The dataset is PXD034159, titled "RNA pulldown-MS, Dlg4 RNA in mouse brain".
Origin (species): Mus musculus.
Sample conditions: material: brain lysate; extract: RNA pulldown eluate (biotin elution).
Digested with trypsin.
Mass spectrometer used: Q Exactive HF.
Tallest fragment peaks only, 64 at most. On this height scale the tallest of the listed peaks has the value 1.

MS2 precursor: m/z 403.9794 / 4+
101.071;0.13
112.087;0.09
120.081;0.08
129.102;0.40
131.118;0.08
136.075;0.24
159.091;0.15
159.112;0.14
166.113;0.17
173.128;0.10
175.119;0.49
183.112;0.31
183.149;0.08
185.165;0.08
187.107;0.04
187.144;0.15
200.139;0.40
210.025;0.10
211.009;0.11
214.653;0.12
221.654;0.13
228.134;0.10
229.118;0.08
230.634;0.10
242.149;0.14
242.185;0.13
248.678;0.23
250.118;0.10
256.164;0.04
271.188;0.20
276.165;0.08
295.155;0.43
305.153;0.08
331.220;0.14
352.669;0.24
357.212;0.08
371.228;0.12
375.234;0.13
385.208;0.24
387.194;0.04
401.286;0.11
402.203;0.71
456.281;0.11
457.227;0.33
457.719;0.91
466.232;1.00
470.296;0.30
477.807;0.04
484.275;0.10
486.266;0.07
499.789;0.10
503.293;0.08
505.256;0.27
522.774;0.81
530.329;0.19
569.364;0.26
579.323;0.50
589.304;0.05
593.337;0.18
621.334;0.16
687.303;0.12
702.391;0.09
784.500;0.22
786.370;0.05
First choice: LKEVVLQVDEERR [probable, 95%]
Mods: none | Elemental formula: C69H121N21O23 | Error: -3.7 ppm | Species: Mus musculus | Measured neutral mass: 1611.888 Da | Order not fixed by the main ion series: L1-K2
Peak annotations:
101.071;0.13 [imm Q]
112.087;0.09 [imm R-NH3]
120.081;0.08 [?]
129.102;0.40 [?]
131.118;0.08 [?]
136.075;0.24 [?]
159.091;0.15 [?]
159.112;0.14 [?]
166.113;0.17 [y2(2+)]
173.128;0.10 [?]
175.119;0.49 [y1]
183.112;0.31 [?]
183.149;0.08 [?]
185.165;0.08 [?]
187.107;0.04 [?]
187.144;0.15 [?]
200.139;0.40 [internal-QV-CO]
210.025;0.10 [?]
211.009;0.11 [?]
214.653;0.12 [?]
221.654;0.13 [?]
228.134;0.10 [internal-QV]
229.118;0.08 [internal-EV]
230.634;0.10 [y3(2+)]
242.149;0.14 [internal-LQ]
242.185;0.13 [b2]
248.678;0.23 [?]
250.118;0.10 [?]
256.164;0.04 [?]
271.188;0.20 [?]
276.165;0.08 [?]
295.155;0.43 [y4(2+)]
305.153;0.08 [?]
331.220;0.14 [y2]
352.669;0.24 [y5(2+)]
357.212;0.08 [internal-KEV]
371.228;0.12 [b3]
375.234;0.13 [?]
385.208;0.24 [?]
387.194;0.04 [?]
401.286;0.11 [?]
402.203;0.71 [y6(2+)]
456.281;0.11 [internal-KEVV]
457.227;0.33 [y7-H2O(2+)]
457.719;0.91 [y7-NH3(2+)]
466.232;1.00 [y7(2+)]
470.296;0.30 [b4]
477.807;0.04 [?]
484.275;0.10 [?]
486.266;0.07 [?]
499.789;0.10 [?]
503.293;0.08 [?]
505.256;0.27 [?]
522.774;0.81 [y8(2+)]
530.329;0.19 [?]
569.364;0.26 [b5]
579.323;0.50 [?]
589.304;0.05 [y4]
593.337;0.18 [?]
621.334;0.16 [?]
687.303;0.12 [y5-NH3]
702.391;0.09 [?]
784.500;0.22 [?]
786.370;0.05 [y6-NH3]